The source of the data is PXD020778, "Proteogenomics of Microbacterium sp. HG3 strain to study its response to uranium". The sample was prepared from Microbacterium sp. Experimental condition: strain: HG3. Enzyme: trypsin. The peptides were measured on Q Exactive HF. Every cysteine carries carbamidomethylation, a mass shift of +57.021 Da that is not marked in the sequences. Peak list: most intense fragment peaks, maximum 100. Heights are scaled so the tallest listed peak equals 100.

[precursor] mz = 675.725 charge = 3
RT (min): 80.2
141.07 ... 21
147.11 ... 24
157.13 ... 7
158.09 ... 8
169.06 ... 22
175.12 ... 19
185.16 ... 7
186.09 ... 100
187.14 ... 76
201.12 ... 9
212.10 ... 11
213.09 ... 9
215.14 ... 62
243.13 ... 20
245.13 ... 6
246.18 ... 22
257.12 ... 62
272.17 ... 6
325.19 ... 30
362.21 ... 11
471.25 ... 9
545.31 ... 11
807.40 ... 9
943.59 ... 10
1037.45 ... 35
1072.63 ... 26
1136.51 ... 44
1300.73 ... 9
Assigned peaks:
| m/z | ion |
|---|---|
| 147.11 | y1 +K |
| 246.18 | y2 +V |
| 943.59 | y9 |
| 1072.63 | y10 +E |
| 186.09 | b2 +AN |
| 257.12 | b3 +A |
| 169.06 | b2-17 |
| 158.09 | a2 |
| 215.14 | internal LE-28 |
| 243.13 | internal LE |
Sequence: ANALLELDIEGKSQLALVK
Confidence: fairly confident
Runners-up: none close
Mods: none | Monoisotopic mass: 2024.1518 Da | Explained intensity: 52% | Backbone bonds with an ion: 6 of 18 | Precursor neutral mass: 2024.153 Da